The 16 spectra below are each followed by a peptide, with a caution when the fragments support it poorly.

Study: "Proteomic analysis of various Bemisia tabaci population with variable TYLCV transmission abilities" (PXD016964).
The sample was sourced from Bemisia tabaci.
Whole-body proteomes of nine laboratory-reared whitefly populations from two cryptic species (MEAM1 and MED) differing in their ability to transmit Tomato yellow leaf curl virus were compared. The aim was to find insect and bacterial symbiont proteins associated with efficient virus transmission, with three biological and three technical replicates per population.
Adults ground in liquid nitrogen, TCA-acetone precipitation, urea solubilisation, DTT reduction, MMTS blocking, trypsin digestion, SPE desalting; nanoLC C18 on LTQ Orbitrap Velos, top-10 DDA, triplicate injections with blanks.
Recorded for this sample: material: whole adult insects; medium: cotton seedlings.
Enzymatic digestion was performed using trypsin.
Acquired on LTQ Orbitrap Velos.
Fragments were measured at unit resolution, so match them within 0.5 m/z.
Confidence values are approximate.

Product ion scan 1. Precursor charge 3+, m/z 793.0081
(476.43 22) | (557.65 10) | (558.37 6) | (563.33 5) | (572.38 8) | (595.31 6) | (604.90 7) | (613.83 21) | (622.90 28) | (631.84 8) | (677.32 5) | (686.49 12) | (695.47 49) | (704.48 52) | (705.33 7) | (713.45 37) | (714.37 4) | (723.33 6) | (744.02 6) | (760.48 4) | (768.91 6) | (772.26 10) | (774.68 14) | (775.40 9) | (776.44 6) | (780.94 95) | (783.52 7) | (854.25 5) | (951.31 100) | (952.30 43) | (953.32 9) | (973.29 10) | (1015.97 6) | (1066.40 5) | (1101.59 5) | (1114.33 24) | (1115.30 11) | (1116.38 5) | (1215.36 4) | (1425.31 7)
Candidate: no reliable match

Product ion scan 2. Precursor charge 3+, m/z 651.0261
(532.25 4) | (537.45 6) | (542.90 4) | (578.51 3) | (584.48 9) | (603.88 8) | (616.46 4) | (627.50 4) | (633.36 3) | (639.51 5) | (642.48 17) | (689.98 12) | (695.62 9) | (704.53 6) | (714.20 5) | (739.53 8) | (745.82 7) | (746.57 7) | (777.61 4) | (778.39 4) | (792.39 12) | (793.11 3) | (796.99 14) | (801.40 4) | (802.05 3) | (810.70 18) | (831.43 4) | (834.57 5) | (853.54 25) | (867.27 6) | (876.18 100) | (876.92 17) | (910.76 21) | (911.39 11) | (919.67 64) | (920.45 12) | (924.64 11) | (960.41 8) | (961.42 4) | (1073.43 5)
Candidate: ISMETPHLEANLIELLK
Confidence in the match: about even
Peak labels:
876.18 y15^2
919.67 y16^2
810.70 y14^2
695.62 y12^2
584.48 y15^3
778.39 b7-18

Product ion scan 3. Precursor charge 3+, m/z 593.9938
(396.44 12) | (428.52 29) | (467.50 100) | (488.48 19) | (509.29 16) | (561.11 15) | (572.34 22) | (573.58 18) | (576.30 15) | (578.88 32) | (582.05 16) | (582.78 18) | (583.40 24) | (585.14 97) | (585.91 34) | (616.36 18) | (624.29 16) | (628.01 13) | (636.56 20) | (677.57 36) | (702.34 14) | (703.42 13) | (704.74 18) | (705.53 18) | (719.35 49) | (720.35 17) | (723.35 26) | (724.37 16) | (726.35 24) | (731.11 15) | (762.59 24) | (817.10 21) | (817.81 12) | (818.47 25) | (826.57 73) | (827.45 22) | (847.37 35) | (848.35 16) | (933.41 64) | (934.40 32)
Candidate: KQDSFLKPLVDQYAK
Confidence in the match: almost certain
Peak labels:
467.50 y8^2 or b12^3
826.57 y14^2
933.41 y8
719.35 b6
847.37 b7
578.88 b10^2
934.40 y8+i
723.35 y6
762.59 y13^2
636.56 b11^2
704.74 y12^2
720.35 b6+i
624.29 y5
509.29 y4
848.35 b7+i
724.37 y6+i
702.34 b6-17

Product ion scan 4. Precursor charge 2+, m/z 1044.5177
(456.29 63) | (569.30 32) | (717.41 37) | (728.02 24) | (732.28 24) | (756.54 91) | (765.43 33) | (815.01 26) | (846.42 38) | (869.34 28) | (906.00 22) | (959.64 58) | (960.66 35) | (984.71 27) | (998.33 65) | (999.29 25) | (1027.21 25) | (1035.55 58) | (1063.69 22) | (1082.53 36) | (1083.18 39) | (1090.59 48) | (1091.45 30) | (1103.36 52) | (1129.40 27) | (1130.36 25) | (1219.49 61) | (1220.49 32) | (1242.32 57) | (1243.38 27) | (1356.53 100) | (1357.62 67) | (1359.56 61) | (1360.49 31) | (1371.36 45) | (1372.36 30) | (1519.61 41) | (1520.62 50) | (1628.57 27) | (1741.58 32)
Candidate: no peptide assigned

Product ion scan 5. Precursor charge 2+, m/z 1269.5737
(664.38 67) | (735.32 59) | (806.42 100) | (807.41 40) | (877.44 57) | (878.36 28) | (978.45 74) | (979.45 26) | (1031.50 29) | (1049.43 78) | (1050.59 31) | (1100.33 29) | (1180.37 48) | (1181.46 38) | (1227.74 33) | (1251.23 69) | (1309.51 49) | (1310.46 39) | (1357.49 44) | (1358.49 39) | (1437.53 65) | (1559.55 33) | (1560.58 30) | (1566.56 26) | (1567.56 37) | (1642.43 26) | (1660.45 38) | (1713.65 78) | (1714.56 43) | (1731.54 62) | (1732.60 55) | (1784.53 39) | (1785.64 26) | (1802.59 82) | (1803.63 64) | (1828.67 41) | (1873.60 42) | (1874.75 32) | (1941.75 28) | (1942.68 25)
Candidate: no peptide assigned

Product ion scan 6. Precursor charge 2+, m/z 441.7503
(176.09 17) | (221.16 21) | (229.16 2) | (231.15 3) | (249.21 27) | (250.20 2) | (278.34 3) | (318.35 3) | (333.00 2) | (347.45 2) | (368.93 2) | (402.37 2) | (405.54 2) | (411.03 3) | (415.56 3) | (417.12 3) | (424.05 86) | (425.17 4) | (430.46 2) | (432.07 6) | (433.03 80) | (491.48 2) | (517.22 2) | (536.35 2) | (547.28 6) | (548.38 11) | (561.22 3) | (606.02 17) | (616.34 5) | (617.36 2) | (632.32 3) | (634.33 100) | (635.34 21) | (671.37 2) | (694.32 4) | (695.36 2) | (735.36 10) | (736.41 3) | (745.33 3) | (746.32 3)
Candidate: FTSSLSLK
Confidence in the match: almost certain
Peak labels:
634.33 y6
433.03 p-18^2
249.21 b2
221.16 a2
635.34 y6+i
735.36 y7
547.28 y5
616.34 y6-18
231.15 b2-18
536.35 b5

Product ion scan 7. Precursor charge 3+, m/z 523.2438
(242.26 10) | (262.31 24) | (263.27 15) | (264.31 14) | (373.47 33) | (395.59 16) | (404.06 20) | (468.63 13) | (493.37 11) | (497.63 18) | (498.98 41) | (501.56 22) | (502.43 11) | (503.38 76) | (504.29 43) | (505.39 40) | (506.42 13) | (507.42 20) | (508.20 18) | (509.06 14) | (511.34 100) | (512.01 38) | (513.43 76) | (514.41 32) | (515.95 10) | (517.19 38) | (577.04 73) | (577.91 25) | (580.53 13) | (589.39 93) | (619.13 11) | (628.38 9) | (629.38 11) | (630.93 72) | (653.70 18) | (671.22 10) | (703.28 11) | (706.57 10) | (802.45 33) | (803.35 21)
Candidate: not identified

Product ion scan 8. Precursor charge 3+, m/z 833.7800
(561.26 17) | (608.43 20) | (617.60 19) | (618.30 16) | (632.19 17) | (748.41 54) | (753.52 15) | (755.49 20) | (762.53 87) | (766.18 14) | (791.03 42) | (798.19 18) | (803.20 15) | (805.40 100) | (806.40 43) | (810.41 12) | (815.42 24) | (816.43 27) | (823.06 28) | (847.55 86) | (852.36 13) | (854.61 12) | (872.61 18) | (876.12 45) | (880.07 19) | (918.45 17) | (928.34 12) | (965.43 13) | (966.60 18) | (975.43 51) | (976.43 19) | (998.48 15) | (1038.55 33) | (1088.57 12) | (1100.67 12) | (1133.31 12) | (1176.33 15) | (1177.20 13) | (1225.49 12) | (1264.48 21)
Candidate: no peptide assigned

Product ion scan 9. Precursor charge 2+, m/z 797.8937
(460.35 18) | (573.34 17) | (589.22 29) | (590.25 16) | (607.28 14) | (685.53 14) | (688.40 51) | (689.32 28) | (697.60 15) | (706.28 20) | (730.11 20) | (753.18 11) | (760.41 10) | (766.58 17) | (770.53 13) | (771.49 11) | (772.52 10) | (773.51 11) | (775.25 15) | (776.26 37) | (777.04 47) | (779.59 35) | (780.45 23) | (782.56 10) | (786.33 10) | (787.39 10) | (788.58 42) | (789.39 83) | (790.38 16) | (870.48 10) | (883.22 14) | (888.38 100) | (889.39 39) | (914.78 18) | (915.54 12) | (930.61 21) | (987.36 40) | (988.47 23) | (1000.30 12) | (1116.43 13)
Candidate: no peptide assigned

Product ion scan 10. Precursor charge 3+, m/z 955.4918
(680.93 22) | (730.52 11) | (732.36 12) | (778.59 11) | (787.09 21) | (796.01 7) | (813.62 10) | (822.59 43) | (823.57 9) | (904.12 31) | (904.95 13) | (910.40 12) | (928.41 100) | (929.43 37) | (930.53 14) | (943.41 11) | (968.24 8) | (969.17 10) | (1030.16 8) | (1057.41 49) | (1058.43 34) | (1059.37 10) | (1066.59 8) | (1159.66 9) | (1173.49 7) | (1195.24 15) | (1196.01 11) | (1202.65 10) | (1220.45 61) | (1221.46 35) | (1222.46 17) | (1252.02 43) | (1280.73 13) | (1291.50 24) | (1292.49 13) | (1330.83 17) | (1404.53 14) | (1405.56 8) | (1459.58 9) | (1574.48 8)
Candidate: unassigned

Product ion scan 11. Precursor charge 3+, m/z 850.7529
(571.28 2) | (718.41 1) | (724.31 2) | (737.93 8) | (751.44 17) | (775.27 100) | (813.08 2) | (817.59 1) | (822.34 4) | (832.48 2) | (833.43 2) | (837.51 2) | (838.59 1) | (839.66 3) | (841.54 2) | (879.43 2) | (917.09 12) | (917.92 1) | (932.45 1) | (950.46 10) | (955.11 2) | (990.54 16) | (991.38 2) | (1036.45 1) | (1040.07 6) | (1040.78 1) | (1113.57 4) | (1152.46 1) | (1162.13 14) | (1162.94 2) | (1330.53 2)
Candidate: GGIPFVFPQFGAWNYGPQHGFAR
Confidence in the match: about even
Peak labels:
775.27 y20^3
990.54 y17^2
1162.13 y20^2
917.09 y16^2
1040.07 y18^2
1113.57 y19^2

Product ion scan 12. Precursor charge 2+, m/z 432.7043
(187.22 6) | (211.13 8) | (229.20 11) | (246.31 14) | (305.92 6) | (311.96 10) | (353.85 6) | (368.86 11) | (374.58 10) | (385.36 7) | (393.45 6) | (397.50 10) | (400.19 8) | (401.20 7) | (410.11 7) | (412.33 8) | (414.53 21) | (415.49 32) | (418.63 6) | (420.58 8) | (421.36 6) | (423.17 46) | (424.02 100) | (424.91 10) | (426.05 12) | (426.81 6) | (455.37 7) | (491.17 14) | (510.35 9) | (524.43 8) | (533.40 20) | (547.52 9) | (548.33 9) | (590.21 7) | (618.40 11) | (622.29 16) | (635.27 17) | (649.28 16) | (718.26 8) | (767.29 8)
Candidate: unidentified

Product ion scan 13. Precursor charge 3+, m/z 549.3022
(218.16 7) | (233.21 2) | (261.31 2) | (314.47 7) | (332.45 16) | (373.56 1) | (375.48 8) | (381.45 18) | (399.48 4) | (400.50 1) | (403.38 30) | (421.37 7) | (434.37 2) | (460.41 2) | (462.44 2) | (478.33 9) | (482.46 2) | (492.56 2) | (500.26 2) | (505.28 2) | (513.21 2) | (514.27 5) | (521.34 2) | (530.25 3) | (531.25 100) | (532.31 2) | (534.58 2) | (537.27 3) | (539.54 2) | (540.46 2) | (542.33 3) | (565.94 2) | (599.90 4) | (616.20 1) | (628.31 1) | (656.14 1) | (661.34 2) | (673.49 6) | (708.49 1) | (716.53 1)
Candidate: no peptide assigned

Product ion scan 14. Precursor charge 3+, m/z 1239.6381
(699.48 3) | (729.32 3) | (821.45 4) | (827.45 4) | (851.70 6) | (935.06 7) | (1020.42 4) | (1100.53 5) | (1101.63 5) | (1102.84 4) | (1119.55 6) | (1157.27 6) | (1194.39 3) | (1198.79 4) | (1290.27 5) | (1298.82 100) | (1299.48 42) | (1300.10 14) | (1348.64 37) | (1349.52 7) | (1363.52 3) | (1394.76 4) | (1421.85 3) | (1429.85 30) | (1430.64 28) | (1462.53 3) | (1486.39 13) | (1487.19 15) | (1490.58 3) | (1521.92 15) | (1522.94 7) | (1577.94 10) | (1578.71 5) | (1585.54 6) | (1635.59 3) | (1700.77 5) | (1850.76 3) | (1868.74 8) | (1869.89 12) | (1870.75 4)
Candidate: unknown

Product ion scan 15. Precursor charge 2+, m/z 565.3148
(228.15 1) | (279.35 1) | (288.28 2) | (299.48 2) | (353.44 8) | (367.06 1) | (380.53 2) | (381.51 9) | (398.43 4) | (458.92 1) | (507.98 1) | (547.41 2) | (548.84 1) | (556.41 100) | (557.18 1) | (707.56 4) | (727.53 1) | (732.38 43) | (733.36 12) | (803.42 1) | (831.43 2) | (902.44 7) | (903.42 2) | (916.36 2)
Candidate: QVAVPYPVEK
Confidence in the match: about even
Peak labels:
556.41 p-18^2
732.38 y6
733.36 y6+i
902.44 y8
398.43 b4
903.42 y8+i

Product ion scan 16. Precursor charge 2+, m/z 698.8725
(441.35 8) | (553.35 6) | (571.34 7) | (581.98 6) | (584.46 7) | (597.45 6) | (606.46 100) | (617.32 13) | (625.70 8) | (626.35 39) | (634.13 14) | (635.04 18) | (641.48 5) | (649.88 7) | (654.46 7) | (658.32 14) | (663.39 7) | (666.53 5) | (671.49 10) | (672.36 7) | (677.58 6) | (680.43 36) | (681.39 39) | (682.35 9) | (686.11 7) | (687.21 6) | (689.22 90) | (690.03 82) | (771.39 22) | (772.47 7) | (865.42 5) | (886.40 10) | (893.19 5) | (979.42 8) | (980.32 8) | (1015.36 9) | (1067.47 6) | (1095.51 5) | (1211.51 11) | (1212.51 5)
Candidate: GKPVEDLPREEK
Confidence in the match: highly likely
Peak labels:
606.46 y10^2
626.35 b6
771.39 y6
658.32 y5
1211.51 y10
886.40 y7
1015.36 y8
772.47 y6+i
1212.51 y10+i